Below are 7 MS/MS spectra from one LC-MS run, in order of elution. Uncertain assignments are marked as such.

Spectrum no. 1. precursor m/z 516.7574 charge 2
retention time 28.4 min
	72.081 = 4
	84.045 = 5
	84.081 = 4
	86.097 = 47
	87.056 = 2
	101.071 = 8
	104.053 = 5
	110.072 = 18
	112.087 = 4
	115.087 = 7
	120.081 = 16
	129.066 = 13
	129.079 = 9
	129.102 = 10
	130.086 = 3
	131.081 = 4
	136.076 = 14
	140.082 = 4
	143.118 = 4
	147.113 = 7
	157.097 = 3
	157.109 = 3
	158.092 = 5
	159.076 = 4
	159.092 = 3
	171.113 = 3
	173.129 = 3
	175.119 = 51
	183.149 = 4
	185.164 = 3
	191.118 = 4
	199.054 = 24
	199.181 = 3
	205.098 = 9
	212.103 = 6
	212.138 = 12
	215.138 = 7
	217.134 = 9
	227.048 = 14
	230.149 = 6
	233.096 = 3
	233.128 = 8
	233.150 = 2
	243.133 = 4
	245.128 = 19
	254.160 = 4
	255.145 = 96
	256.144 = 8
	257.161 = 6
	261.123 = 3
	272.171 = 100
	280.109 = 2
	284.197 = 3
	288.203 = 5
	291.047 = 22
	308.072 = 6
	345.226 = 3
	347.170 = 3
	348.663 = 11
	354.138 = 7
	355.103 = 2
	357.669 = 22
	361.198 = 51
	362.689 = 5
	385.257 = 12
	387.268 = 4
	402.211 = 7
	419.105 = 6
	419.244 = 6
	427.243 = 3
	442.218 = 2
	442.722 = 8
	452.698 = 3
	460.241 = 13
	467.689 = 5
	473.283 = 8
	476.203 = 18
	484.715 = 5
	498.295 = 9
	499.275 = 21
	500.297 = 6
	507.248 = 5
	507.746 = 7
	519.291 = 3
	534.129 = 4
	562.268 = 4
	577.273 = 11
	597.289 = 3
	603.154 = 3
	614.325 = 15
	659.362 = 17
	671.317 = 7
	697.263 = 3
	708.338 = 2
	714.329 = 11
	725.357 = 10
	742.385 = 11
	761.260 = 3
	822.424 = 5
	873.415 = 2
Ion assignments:
* 175.12 = y1 +R
* 361.20 = y2 +W
* 577.27 = y4 +TD
* 714.33 = y5 +H
* 357.67 = y5^2+
* 442.72 = y7^2+ +GI
* 205.10 = b2 +FG
* 671.32 = b6
* 157.11 = y1-18
* 158.09 = y1-17
* 348.66 = y5-18^2+
* 507.25 = precursor-18^2+
* 507.75 = precursor-17^2+
* 354.14 = int HTD
* 86.10 = immonium L/I
* 110.07 = immonium H
* 112.09 = immonium R-17
* 120.08 = immonium F
* 159.09 = immonium W
Suggested sequence: FGIHTDWR via the M+1 peak 0.98
Monoisotopic mass: 1030.4985 Da; Matched intensity: 29%; Backbone bonds with an ion: 6 of 7; Precursor neutral mass: 1031.500 Da (M+1 peak)

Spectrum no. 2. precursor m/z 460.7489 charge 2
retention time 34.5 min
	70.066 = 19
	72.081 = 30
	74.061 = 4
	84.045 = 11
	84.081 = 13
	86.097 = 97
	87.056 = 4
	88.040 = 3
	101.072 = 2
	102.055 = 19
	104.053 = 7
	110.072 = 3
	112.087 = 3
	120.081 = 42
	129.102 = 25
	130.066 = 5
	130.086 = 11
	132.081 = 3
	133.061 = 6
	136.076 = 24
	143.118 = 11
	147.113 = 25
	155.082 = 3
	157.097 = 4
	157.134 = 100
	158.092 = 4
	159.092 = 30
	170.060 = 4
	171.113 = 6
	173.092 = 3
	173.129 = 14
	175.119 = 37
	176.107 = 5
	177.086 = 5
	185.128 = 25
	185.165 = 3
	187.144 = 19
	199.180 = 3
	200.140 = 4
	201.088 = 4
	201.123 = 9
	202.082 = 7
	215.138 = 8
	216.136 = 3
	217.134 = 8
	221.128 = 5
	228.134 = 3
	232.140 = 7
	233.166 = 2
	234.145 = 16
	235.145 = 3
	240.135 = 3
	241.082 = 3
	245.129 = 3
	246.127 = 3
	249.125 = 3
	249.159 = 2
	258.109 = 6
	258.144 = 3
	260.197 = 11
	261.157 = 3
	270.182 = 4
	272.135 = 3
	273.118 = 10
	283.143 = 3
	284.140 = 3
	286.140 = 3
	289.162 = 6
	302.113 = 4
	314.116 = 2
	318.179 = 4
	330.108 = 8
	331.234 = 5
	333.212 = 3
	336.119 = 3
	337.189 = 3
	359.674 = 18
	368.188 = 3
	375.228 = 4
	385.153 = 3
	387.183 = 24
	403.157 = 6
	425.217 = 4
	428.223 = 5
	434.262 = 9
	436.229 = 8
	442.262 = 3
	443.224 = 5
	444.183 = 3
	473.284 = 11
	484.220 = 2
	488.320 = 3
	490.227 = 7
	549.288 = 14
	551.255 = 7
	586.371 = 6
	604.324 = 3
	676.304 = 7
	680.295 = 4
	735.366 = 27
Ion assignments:
* 147.11 = y1 +K
* 234.15 = y2 +S
* 333.21 = y3 +V
* 434.26 = y4 +T
* 549.29 = y5 +D
* 735.37 = y6 +W
* 368.19 = y6^2+
* 185.13 = b2 +AL
* 129.10 = y1-18
* 130.09 = y1-17
* 216.14 = y2-18
* 359.67 = y6-17^2+
* 157.13 = a2
* 173.13 = int TV-28
* 201.12 = int TV
* 302.11 = int WD
* 72.08 = immonium V
* 74.06 = immonium T
* 84.08 = immonium K-17
* 86.10 = immonium L/I
* 88.04 = immonium D
* 159.09 = immonium W
Suggested sequence: ALWDTVSK via the M+1 peak 0.99
Monoisotopic mass: 918.4811 Da; Matched intensity: 48%; Backbone bonds with an ion: 6 of 7; Precursor neutral mass: 919.483 Da (M+1 peak)

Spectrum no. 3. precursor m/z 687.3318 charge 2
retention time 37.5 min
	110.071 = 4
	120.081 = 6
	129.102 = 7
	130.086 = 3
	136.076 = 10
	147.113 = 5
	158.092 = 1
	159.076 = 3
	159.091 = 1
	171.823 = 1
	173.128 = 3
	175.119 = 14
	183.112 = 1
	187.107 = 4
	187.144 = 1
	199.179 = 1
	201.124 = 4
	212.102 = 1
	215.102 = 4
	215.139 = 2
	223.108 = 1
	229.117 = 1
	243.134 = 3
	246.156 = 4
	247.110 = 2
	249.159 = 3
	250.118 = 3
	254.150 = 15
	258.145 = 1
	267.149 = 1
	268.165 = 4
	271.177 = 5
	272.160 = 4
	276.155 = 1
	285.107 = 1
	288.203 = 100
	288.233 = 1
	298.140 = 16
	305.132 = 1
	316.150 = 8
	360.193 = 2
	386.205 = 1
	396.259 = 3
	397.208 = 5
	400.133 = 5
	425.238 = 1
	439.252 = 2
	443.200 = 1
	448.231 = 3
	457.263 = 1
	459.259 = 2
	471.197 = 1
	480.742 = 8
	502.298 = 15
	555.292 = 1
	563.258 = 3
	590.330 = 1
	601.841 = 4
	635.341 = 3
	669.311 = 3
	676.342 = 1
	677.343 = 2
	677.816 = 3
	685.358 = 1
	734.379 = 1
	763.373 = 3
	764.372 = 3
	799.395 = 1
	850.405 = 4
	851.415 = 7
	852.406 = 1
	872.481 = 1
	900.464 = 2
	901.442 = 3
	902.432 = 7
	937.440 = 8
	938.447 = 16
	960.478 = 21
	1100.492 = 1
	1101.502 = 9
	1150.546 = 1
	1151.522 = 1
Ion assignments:
* 175.12 = y1 +R
* 288.20 = y2 +L
* 448.23 = y3 +C(cam)
* 563.26 = y4 +D
* 676.34 = y5 +I
* 763.37 = y6 +S
* 850.41 = y7 +S
* 937.44 = y8 +S
* 1100.49 = y9 +Y
* 159.08 = b2 +GT
* 272.16 = b3 +L
* 158.09 = y1-17
* 271.18 = y2-17
* 254.15 = b3-18
* 677.82 = precursor-17^2+
* 173.13 = int SI-28
* 183.11 = int SI-18
* 187.14 = int TL-28
* 201.12 = int SI
* 215.14 = int TL
* 229.12 = int ID
* 298.14 = int SID-18
* 316.15 = int SID
* 136.08 = immonium Y
* 677.34 = y5 M+1
* 764.37 = y6 M+1
* 851.42 = y7 M+1
* 938.45 = y8 M+1
* 1101.50 = y9 M+1
Suggested sequence: GTLYSSSIDC(cam)LR via the M+2 peak 0.90
Monoisotopic mass: 1370.6500 Da; Matched intensity: 60%; Backbone bonds with an ion: 10 of 11; Precursor neutral mass: 1372.649 Da (M+2 peak)

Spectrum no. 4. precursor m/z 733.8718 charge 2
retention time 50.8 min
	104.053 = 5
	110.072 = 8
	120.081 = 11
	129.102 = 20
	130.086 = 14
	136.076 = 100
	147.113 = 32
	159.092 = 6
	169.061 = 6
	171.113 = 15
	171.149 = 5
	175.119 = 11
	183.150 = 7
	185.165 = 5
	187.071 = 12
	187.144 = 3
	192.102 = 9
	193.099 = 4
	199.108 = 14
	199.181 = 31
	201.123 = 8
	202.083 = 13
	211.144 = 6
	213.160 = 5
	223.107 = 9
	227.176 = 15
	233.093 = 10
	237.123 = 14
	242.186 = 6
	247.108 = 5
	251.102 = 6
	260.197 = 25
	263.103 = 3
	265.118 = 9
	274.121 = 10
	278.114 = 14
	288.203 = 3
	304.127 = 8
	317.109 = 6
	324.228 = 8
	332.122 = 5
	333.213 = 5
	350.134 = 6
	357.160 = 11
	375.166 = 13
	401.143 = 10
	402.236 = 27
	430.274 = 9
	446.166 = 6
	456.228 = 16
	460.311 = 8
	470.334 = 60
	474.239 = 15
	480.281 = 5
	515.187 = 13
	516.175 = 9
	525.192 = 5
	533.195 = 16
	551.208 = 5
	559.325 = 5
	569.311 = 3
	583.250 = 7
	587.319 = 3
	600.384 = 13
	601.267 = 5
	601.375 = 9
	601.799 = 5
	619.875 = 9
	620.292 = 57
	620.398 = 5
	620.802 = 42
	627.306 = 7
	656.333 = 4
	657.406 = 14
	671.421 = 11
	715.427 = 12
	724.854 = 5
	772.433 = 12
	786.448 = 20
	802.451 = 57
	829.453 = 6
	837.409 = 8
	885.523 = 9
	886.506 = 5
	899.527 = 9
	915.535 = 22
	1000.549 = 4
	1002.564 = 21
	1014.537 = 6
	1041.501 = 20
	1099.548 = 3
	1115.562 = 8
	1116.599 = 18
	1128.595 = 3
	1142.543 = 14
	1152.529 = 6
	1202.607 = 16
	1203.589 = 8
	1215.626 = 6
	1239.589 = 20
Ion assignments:
* 147.11 = y1 +K
* 260.20 = y2 +L
* 470.33 = y4 +PL
* 601.38 = y5 +M
* 715.43 = y6 +N
* 802.45 = y7 +S
* 915.54 = y8 +I
* 1002.56 = y9 +S
* 1116.60 = y10 +N
* 187.07 = b2 +EG
* 350.13 = b3 +Y
* 551.21 = b5 +NS
* 129.10 = y1-18
* 130.09 = y1-17
* 242.19 = y2-18
* 169.06 = b2-18
* 332.12 = b3-18
* 446.17 = b4-18
* 533.20 = b5-18
* 724.85 = precursor-17^2+
* 324.23 = int PLL
* 456.23 = int NMPL
* 104.05 = immonium M
* 136.08 = immonium Y
Suggested sequence: EGYNSISNMPLLK via the M+1 peak 0.99
Monoisotopic mass: 1464.7283 Da; Matched intensity: 38%; Backbone bonds with an ion: 10 of 12; Precursor neutral mass: 1465.729 Da (M+1 peak)

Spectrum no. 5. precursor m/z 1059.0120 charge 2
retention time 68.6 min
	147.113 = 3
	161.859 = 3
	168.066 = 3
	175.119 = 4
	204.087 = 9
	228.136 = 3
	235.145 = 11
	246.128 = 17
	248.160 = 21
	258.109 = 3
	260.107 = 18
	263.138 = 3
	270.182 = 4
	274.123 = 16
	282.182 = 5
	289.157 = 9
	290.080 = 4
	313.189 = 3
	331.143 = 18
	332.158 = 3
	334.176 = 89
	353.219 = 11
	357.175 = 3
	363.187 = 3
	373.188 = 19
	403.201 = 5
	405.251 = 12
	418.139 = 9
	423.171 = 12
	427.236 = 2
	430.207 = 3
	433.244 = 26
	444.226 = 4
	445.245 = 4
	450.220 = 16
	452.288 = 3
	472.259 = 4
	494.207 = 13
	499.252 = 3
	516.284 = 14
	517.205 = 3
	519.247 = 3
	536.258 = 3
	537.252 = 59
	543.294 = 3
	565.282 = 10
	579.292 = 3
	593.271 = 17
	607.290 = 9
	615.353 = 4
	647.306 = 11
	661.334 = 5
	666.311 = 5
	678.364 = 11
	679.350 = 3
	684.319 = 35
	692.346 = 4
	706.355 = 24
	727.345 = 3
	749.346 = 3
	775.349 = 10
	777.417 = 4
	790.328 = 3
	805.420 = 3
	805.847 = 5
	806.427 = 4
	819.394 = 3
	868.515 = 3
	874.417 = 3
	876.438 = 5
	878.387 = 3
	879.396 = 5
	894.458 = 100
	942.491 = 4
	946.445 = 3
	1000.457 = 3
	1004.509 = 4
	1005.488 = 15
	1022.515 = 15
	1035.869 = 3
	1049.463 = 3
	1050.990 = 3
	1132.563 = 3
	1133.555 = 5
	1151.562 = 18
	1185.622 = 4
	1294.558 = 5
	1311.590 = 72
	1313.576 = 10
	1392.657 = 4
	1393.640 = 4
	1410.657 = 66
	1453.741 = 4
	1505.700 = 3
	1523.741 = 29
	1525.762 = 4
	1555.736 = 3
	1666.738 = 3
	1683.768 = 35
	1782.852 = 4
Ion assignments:
* 147.11 = y1 +K
* 248.16 = y2 +T
* 363.19 = y3 +D
* 450.22 = y4 +S
* 537.25 = y5 +S
* 684.32 = y6 +F
* 894.46 = y8 +PL
* 1022.52 = y9 +Q
* 1151.56 = y10 +E
* 1311.59 = y11 +C(cam)
* 1410.66 = y12 +V
* 1523.74 = y13 +I
* 1683.77 = y14 +C(cam)
* 1782.85 = y15 +V
* 334.18 = b3 +GLY
* 433.24 = b4 +V
* 593.27 = b5 +C(cam)
* 706.36 = b6 +I
* 805.42 = b7 +V
* 666.31 = y6-18
* 876.44 = y8-18
* 1004.51 = y9-18
* 1005.49 = y9-17
* 1133.56 = y10-18
* 1294.56 = y11-17
* 1392.66 = y12-18
* 1393.64 = y12-17
* 1666.74 = y14-17
* 405.25 = a4
* 565.28 = a5
* 678.36 = a6
* 235.15 = int YV-28
* 246.13 = int C(cam)I-28
* 258.11 = int EQ
* 260.11 = int VC(cam)
* 263.14 = int YV
* 274.12 = int C(cam)I
* 290.08 = int C(cam)E
* 373.19 = int VC(cam)I
* 418.14 = int C(cam)EQ
* 423.17 = int YVC(cam)
* 445.25 = int PLFS
* 472.26 = int VC(cam)IV
* 517.21 = int VC(cam)EQ
* 647.31 = int PLFSSD
* 806.43 = b7 M+1
Suggested sequence: GLYVC(cam)IVC(cam)EQPLFSSDTK via the M+1 peak 0.99
Monoisotopic mass: 2115.0017 Da; Matched intensity: 77%; Backbone bonds with an ion: 14 of 17; Precursor neutral mass: 2116.009 Da (M+1 peak)

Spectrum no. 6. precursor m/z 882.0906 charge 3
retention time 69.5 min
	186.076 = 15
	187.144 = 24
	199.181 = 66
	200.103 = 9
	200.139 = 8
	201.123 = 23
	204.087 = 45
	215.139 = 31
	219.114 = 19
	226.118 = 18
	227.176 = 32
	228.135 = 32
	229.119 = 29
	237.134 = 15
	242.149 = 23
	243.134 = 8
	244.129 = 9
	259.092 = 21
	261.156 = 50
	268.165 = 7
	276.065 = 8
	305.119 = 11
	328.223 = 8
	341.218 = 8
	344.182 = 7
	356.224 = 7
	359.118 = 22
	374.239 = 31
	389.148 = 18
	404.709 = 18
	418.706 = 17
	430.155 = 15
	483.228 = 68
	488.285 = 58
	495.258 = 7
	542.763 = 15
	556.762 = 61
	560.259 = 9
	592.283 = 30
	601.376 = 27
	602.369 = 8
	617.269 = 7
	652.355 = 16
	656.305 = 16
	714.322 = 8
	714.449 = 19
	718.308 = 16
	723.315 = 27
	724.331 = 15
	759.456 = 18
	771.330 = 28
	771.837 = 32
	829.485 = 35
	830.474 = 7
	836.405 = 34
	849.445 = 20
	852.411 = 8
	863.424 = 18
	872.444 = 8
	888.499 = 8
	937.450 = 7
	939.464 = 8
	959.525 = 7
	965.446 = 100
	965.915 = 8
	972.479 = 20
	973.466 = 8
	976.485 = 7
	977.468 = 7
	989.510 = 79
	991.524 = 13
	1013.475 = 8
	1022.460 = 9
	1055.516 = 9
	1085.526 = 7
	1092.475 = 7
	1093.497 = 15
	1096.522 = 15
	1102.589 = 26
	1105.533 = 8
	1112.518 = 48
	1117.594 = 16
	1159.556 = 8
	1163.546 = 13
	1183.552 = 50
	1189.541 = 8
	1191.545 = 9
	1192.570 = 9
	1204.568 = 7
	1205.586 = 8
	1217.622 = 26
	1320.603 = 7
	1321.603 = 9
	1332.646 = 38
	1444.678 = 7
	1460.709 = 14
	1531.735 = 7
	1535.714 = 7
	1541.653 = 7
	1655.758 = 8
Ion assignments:
* 261.16 = y2 +NK
* 374.24 = y3 +L
* 488.29 = y4 +N
* 601.38 = y5 +L
* 714.45 = y6 +L
* 829.49 = y7 +D
* 989.51 = y8 +C(cam)
* 495.26 = y8^2+
* 1102.59 = y9 +I
* 1217.62 = y10 +D
* 1332.65 = y11 +D
* 1460.71 = y12 +Q
* 1531.74 = y13 +A
* 237.13 = b2 +VH
* 560.26 = b5 +GHE
* 723.32 = b6 +Y
* 836.41 = b7 +L
* 418.71 = b7^2+
* 965.45 = b8 +E
* 483.23 = b8^2+
* 1112.52 = b9 +F
* 556.76 = b9^2+
* 1183.55 = b10 +A
* 592.28 = b10^2+
* 656.31 = b11^2+ +Q
* 1541.65 = b13 +DD
* 771.33 = b13^2+
* 244.13 = y2-17
* 972.48 = y8-17
* 937.45 = a8
* 199.18 = int LL-28
* 200.10 = int AQ
* 200.14 = int LN-28
* 201.12 = int DI-28
* 215.14 = int LE-28
* 219.11 = int FA
* 227.18 = int LL
* 228.14 = int LN
* 229.12 = int DI
* 243.13 = int LE
* 276.07 = int C(cam)D
* 341.22 = int LLN
* 359.12 = int QDD
* 389.15 = int DIC(cam)
* 430.16 = int AQDD
* 771.84 = b13^2+ M+1
Suggested sequence: VHGHEYLEFAQDDIC(cam)DLLNLNK via the M+1 peak 0.99
Monoisotopic mass: 2642.2435 Da; Matched intensity: 68%; Backbone bonds with an ion: 17 of 21; Precursor neutral mass: 2643.250 Da (M+1 peak)

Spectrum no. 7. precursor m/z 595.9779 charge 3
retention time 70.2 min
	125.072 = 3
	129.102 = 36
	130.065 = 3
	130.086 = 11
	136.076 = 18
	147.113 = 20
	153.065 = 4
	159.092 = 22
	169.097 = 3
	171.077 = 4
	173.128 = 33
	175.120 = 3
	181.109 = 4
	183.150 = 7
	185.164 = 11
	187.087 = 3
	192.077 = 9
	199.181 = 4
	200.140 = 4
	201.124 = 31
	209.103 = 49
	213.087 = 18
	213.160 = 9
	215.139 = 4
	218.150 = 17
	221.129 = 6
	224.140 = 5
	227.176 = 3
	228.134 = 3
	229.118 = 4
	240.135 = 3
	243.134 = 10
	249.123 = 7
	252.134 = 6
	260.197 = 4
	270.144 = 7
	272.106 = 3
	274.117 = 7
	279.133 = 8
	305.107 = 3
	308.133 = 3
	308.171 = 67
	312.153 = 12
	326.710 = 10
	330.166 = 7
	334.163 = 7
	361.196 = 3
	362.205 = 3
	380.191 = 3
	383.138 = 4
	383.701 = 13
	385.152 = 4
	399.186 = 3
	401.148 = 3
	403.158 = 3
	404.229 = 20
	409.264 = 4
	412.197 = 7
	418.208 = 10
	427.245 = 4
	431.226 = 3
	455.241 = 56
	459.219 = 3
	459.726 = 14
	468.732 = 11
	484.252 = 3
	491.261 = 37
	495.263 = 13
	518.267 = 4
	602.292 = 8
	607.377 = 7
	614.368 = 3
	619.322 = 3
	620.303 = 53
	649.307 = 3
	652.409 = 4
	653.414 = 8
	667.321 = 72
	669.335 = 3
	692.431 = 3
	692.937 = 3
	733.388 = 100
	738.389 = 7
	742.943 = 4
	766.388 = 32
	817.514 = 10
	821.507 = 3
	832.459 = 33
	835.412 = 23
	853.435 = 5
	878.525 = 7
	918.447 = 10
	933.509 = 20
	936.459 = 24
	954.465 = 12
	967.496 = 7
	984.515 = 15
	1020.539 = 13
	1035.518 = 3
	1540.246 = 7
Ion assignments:
* 147.11 = y1 +K
* 218.15 = y2 +A
* 404.23 = y3 +W
* 491.26 = y4 +S
* 620.30 = y5 +E
* 733.39 = y6 +L
* 832.46 = y7 +V
* 933.51 = y8 +T
* 1020.54 = y9 +S
* 209.10 = b2 +AH
* 308.17 = b3 +V
* 455.24 = b4 +F
* 667.32 = b6 +PD
* 334.16 = b6^2+
* 766.39 = b7 +V
* 383.70 = b7^2+
* 954.47 = b9 +ST
* 129.10 = y1-18
* 130.09 = y1-17
* 200.14 = y2-18
* 201.12 = y2-17
* 602.29 = y5-18
* 649.31 = b6-18
* 835.41 = b8-18
* 418.21 = b8-18^2+
* 936.46 = b9-18
* 468.73 = b9-18^2+
* 1035.52 = b10-18
* 518.27 = b10-18^2+
* 181.11 = a2
* 427.25 = a4
* 738.39 = a7
* 185.16 = int VL-28
* 213.09 = int PD
* 213.16 = int VL
* 215.14 = int LE-28
* 243.13 = int LE
* 274.12 = int SW
* 312.15 = int PDV
* 330.17 = int LES
* 385.15 = int ESW-18
* 399.19 = int PDVS
* 403.16 = int ESW
* 159.09 = immonium W
Suggested sequence: AHVFPDVSTVLESWAK 0.75
Precursor neutral mass: 1784.912 Da

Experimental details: Organism(s): Psylliodes chrysocephalus. The digestion used trypsin. Fragmentation was carried out by HCD, with Q Exactive as the instrument.